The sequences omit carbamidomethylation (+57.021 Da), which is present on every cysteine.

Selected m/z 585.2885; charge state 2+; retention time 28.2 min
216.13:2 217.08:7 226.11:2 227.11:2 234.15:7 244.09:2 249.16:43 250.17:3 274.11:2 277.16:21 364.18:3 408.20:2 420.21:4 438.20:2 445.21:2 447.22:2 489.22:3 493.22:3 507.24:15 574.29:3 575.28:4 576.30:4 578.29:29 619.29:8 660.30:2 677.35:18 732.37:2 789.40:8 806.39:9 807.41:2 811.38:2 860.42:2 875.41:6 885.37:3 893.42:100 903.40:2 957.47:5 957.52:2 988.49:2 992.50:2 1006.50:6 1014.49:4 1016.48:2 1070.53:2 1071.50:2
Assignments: int SE 217.08, y2 234.15, a2 249.16, b2 277.16, y4 420.21, y9-H2O++ 438.20, y9++ 447.22, y5-H2O 489.22, y5 507.24, b5-H2O 574.29, y6 578.29, y7 677.35, y8 806.39, y9-H2O 875.41, y9 893.42, y10-H2O 988.49, y10 1006.50
Top candidate: YLSEVASGESK - secure, 99%
Mods: none | Bonds covered: 8 of 10 | Measured neutral mass: 1168.562 Da | Residues the ladder does not order: G8-E9, S10-K11

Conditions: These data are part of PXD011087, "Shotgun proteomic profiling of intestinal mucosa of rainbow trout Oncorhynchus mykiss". The sample derives from Oncorhynchus mykiss. Experimental condition: material: posterior intestinal mucosa; treatment: mock exposure (sterile tryptic soya broth); time: 3 days post exposure; extract: FASP tryptic digest. Enzymatic digestion was performed using trypsin. Spectra were acquired on TripleTOF 5600.